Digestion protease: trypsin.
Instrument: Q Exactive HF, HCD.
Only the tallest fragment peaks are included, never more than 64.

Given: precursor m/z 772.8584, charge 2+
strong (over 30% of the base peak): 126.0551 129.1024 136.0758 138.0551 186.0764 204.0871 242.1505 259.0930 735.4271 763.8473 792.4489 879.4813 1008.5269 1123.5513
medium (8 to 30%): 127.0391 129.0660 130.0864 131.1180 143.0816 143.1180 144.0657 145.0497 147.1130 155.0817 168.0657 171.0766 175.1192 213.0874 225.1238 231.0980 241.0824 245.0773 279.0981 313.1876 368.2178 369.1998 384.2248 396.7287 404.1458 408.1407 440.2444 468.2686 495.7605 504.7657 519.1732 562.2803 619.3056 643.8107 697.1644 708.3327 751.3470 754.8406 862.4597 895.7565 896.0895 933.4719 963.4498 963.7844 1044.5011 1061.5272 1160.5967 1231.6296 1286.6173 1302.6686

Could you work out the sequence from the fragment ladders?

From precursor m/z 772.8584 and charge 2+, the neutral mass comes to 1543.702 Da.

y series, read from the C-terminus, beginning at water plus a proton (19.018):
y1 175.1192: +156.1014 = R
y2 369.1998: +194.0806 = H(+57.02)
y3 468.2686: +99.0688 = V
y? 735.4271: +267.1585 = a gap (residues unknown)
y? 792.4489: +57.0218 = G
y? 879.4813: +87.0324 = S
y? 1008.5269: +129.0456 = E
y? 1123.5513: +115.0244 = D
y? 1286.6173: +163.0660 = Y
Gap from the last y ion to MH+: 258.09 = tentatively E + E

Partial sequence: [gap 258.09]YDESG[gap 267.1585]VH(+57.02)R.

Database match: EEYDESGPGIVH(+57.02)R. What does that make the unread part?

EE accounts for the 258.09 gap (calc. 258.085).
PGI accounts for the 267.1585 gap (calc. 267.158).
The whole peptide comes to 1543.690 Da, against 1543.702 measured.

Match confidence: 0.90
Annotation:
136.08	immonium Y
155.08	GP internal
175.12	y1
231.10	a2
241.08	b2-18
245.08	DE internal
259.09	b2
279.10	YD internal
368.22	y6(2+)
369.20	y2
396.73	y7(2+)
404.15	b3-18
408.14	EYD internal
440.24	y8(2+)
468.27	y3
495.76	y9-18(2+)
504.77	y9(2+)
519.17	b4-18
562.28	y10(2+)
643.81	y11(2+)
708.33	y12(2+)
735.43	y6
763.85	precursor-18(2+)
792.45	y7
862.46	y8-17
879.48	y8
1008.53	y9
1123.55	y10
1286.62	y11